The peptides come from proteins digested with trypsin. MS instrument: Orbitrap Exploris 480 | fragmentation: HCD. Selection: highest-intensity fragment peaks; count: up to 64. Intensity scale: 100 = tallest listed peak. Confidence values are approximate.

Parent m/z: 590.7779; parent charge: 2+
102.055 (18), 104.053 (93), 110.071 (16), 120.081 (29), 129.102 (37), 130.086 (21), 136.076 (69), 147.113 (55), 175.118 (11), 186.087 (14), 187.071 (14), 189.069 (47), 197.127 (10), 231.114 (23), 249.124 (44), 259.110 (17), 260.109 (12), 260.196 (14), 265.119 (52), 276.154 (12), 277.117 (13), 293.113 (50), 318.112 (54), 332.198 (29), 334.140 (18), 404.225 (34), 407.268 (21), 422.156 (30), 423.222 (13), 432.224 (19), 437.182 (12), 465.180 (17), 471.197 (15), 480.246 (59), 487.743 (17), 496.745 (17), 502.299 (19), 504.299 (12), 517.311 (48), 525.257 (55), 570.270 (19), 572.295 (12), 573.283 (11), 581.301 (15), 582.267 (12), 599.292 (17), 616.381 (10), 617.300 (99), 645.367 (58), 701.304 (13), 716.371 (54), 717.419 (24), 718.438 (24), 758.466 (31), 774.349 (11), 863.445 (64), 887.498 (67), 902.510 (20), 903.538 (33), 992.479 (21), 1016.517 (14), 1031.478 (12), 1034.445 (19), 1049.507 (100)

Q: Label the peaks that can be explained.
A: [(147.113, "y1 +K"), (276.154, "y2 +E"), (423.222, "y3 +F"), (480.246, "y4 +G"), (617.300, "y5 +H"), (716.371, "y6 +V"), (863.445, "y7 +F"), (432.224, "y7^2"), (992.479, "y8 +E"), (496.745, "y8^2"), (1049.507, "y9 +G"), (525.257, "y9^2"), (189.069, "b2 +MG"), (318.112, "b3 +E"), (465.180, "b4 +F"), (701.304, "b6 +VH"), (1034.445, "b9 +GFE"), (129.102, "y1-H2O"), (130.086, "y1-NH3"), (599.292, "y5-H2O"), (487.743, "y8-H2O^2"), (437.182, "a4"), (582.267, "parent-NH3^2"), (187.071, "internal-GE"), (249.124, "internal-EF-CO"), (277.117, "internal-EF"), (334.140, "internal-GEF"), (471.197, "internal-HGFE"), (102.055, "imm(E)"), (104.053, "imm(M)"), (110.071, "imm(H)"), (120.081, "imm(F)")]

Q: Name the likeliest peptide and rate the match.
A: MGEFVHGFEK
ID confidence: 0.99
Not ruled out: none

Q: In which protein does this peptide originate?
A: Cytokinin riboside 5'-monophosphate phosphoribohydrolase (Celly_2781, F0RB21, Cellulophaga lytica), residues 25 to 34.

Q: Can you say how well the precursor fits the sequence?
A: Calculated m/z 590.7764 implies an error of +2.5 ppm.